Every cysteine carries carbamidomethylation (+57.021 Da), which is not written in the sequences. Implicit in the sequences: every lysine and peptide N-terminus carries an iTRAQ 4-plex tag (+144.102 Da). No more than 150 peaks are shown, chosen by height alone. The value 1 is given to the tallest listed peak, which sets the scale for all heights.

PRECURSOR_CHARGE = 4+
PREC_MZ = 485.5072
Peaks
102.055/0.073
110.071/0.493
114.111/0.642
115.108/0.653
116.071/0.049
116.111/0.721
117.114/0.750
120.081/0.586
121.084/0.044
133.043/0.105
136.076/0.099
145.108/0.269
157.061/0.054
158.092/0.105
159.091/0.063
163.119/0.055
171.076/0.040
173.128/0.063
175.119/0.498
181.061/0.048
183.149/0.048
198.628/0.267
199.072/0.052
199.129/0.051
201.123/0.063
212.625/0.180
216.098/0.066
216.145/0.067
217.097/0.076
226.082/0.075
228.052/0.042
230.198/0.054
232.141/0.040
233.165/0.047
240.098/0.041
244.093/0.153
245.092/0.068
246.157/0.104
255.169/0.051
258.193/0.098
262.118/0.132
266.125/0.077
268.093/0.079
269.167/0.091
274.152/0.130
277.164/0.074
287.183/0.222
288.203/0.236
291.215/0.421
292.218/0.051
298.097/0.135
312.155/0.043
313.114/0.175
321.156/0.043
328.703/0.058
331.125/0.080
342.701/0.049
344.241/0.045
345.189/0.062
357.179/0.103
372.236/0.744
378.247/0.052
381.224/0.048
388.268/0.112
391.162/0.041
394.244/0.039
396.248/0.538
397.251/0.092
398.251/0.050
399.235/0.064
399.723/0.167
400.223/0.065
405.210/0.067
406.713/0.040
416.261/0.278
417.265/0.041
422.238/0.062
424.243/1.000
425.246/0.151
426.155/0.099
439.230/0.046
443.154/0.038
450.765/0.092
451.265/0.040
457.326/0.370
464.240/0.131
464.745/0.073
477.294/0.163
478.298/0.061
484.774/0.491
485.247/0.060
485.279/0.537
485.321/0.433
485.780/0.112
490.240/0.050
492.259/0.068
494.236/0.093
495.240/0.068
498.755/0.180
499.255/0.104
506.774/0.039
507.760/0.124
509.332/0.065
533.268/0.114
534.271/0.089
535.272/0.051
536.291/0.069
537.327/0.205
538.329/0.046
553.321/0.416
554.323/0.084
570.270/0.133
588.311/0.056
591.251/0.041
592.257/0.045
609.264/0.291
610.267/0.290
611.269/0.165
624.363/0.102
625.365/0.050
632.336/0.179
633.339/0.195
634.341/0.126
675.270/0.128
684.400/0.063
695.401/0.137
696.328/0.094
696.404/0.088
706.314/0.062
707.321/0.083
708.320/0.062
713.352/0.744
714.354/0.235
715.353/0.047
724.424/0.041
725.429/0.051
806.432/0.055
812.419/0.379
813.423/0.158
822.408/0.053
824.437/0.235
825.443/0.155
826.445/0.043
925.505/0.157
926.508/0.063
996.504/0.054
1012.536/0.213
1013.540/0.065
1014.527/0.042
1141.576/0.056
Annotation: 175.119 y1 +R; 288.203 y2 +I; 416.261 y3 +Q; 553.321 y4 +H; 277.164 y4^2+; 713.352 y5 +C; 357.179 y5^2+; 812.419 y6 +V; 406.713 y6^2+; 925.505 y7 +L; 1012.536 y8 +S; 506.774 y8^2+; 1141.576 y9 +E; 216.145 b1 +A; 287.183 b2 +A; 424.243 b3 +H; 212.625 b3^2+; 537.327 b4 +I; 269.167 b4^2+; 684.400 b5 +F; 342.701 b5^2+; 399.723 b6^2+ +N; 464.240 b7^2+ +E; 507.760 b8^2+ +S; 158.092 y1-NH3; 398.251 y3-H2O; 399.235 y3-NH3; 536.291 y4-NH3; 696.328 y5-NH3; 996.504 b8-H2O; 498.755 b8-H2O^2+; 396.248 a3; 509.332 a4; 173.128 int SL-CO; 201.123 int SL; 216.098 int NE-CO; 226.082 int NE-H2O; 244.093 int NE; 262.118 int FN; 266.125 int HQ; 298.097 int CH; 313.114 int NES-H2O; 331.125 int NES; 391.162 int FNE; 426.155 int CHQ; 102.055 E immonium; 110.071 H immonium; 120.081 F immonium; 133.043 C(cam) immonium; 145.108 whole tag; 114.111 reporter; 115.108 reporter; 116.111 reporter; 117.114 reporter; 121.084 F immonium iso1; 397.251 a3 iso1; 400.223 b6^2+ iso1; 417.265 y3 iso1; 425.246 b3 iso1; 464.745 b7^2+ iso1; 499.255 b8-H2O^2+ iso1; 538.329 b4 iso1; 554.323 y4 iso1; 714.354 y5 iso1; 715.353 y5 iso2; 813.423 y6 iso1; 926.508 y7 iso1; 1013.540 y8 iso1
What it could be:
  AAHIFNESLVCHQIR [99%]
Chemical formula: C82[13C]3H135N26[15N]O23S
Precursor mass error: -1.0 ppm
Matched intensity: 59%
Bonds covered: 14 of 14
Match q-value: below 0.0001
Protein's organism: Mus musculus
Neutral mass: 1938.000 Da
Order taken from the database: none

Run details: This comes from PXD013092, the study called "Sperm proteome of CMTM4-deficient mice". Sample: Mus musculus. Digestion enzyme: trypsin. Mass spectrometer used: Q Exactive.